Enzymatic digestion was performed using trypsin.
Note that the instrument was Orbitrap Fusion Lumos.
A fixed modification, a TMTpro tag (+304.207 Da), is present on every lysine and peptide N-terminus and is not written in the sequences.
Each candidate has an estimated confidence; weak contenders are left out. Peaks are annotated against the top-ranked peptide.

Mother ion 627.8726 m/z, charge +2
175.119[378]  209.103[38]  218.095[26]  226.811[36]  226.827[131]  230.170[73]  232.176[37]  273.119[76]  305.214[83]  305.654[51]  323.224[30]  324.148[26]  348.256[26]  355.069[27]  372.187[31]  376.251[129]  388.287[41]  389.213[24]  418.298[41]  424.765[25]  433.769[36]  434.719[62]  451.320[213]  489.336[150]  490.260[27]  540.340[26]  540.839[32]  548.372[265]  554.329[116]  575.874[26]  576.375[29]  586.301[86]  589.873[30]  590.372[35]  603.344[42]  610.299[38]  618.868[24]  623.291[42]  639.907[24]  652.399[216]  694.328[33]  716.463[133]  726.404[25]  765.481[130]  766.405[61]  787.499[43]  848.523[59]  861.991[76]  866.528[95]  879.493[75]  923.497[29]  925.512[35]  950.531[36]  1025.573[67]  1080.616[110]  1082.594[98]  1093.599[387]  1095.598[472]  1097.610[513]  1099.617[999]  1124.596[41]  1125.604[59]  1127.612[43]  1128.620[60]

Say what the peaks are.
175.119	y1
389.213	y3
490.260	y4
603.344	y5
766.405	y6
879.493	y7
376.251	b1
489.336	b2
652.399	b3
765.481	b4
866.528	b5
1080.616	b7
273.119	y2-17
372.187	y3-17
848.523	b5-18
348.256	a1
618.868	p-18^2
305.214	intact tag

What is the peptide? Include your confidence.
{"ALYLTVDR": "confident, 99%"}